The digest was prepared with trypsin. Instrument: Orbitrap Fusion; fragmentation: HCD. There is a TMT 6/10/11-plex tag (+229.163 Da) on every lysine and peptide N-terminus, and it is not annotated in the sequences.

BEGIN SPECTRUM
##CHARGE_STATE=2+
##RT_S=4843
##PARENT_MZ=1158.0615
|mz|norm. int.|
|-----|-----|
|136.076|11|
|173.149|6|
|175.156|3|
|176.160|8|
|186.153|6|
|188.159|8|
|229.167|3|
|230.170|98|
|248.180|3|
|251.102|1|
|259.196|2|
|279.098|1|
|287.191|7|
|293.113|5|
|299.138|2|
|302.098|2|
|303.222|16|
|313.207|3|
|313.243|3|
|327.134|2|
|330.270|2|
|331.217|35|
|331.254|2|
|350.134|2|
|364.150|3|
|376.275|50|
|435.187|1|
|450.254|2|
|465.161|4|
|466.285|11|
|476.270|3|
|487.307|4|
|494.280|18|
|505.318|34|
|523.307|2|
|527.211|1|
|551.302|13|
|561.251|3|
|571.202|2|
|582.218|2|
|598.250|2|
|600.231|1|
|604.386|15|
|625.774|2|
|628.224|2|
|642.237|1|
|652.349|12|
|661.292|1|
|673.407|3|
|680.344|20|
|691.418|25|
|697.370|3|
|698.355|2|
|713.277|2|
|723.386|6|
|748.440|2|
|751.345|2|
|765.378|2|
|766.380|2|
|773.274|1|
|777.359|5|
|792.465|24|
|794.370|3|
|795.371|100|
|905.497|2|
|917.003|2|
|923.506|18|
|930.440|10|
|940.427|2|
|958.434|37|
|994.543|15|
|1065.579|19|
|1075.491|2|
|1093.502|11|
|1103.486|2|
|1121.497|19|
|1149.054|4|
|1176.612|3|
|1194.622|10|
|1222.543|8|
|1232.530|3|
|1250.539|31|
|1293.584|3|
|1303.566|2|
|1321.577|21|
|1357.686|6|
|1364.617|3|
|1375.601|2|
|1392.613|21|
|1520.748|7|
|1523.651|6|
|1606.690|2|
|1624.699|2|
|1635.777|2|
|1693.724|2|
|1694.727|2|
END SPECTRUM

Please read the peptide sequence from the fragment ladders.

Neutral precursor mass: 2314.108 Da, from m/z 1158.0615 at charge 2+.

y ions, from the C-terminus, starting at water plus a proton (19.018):
y1 376.275: +357.257 = K(+229.16)
y2 505.318: +129.043 = E
y3 604.386: +99.068 = V
y4 691.418: +87.032 = S
y5 792.465: +101.047 = T
y6 923.506: +131.041 = M
y7 994.543: +71.037 = A
y8 1065.579: +71.036 = A
y9 1194.622: +129.043 = E
y10 1357.686: +163.064 = Y
y11 1520.748: +163.062 = Y
y12 1635.777: +115.029 = D
Taking the last y ion from MH+ leaves 679.34 = a gap (residues unknown)

b-ion series, N-terminus onward, starting at 1.007 (a proton):
b1 331.217: +330.210 = T with the terminal +229.16
b2 494.280: +163.063 = Y
b3 551.302: +57.022 = G
b4 680.344: +129.042 = E
b5 795.371: +115.027 = D
b6 958.434: +163.063 = Y
b7 1121.497: +163.063 = Y
b8 1250.539: +129.042 = E
b9 1321.577: +71.038 = A
b10 1392.613: +71.036 = A
b11 1523.651: +131.038 = M
b12 1624.699: +101.048 = T

For the matched peptide, TYGEDYYEAAMTSVEK, the calculated mass is 2314.108 Da.

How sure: very high
Fragment annotation:
immonium Y 136.076
cleaved tag 230.170
DY-CO internal 251.102
DY internal 279.098
YE internal 293.113
YY-CO internal 299.138
GED internal 302.098
a1 303.222
YY internal 327.134
b1 331.217
YGE internal 350.134
YEA internal 364.150
y1 376.275
YEAA internal 435.187
YGED internal 465.161
a2 466.285
b2-H2O 476.270
y2-H2O 487.307
b2 494.280
y2 505.318
a3 523.307
YYEA internal 527.211
b3 551.302
EDYY internal 571.202
y3 604.386
a4 652.349
y4-H2O 673.407
b4 680.344
y4 691.418
b5-H2O 777.359
y5 792.465
b5 795.371
y6-H2O 905.497
y6 923.506
a6 930.440
b6-H2O 940.427
b6 958.434
y7 994.543
y8 1065.579
a7 1093.502
b7-H2O 1103.486
b7 1121.497
precursor-H2O^2 1149.054
y9-H2O 1176.612
y9 1194.622
a8 1222.543
b8-H2O 1232.530
b8 1250.539
a9 1293.584
b9-H2O 1303.566
b9 1321.577
y10 1357.686
a10 1364.617
b10 1392.613
y11 1520.748
b11 1523.651
b12-H2O 1606.690
b12 1624.699
y12 1635.777
b13-H2O 1693.724
b13-H2O 13C 1694.727